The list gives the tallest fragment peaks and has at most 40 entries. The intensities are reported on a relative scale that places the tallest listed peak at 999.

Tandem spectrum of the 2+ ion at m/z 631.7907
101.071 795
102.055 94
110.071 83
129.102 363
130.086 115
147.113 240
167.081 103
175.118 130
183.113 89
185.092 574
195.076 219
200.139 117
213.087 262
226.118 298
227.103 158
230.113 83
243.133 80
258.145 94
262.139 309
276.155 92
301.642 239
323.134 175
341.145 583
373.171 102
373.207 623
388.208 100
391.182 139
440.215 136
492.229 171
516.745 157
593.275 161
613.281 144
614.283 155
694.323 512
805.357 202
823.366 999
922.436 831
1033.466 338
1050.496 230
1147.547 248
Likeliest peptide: DPQVETTTEDK
ID confidence: firm, 99%
Modifications: none; Backbone bonds with an ion: 10 of 10; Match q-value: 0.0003; Order not shown by the fragments: none
Interpreted peaks: y7 = 823.37, y8 = 922.44, immonium Q = 101.07, b3 = 341.15, a2 = 185.09, y6 = 694.32, y1-H2O = 129.10, y9-NH3 = 1033.47, y2 = 262.14, internal PQ = 226.12, b2 = 213.09, y10 = 1147.55, y1 = 147.11, y9 = 1050.50, b2-H2O = 195.08, y7-H2O = 805.36, b3-H2O = 323.13, y4 = 492.23, y5 = 593.28, y9-H2O²⁺ = 516.75, y3 = 391.18, b4 = 440.22, y1-NH3 = 130.09, y3-H2O = 373.17, immonium E = 102.06

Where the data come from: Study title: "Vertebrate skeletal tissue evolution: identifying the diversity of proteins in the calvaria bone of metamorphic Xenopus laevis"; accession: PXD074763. The sample originates from Xenopus laevis. Sample details: material: calvaria bone (frontoparietal); time: stage NF60 (metamorphic tadpole). Enzyme used for proteolysis: trypsin. The mass spectrometer was Q Exactive HF-X. These are deconvoluted peaks, so an ion of higher charge, the precursor included, can appear at its 1+ m/z.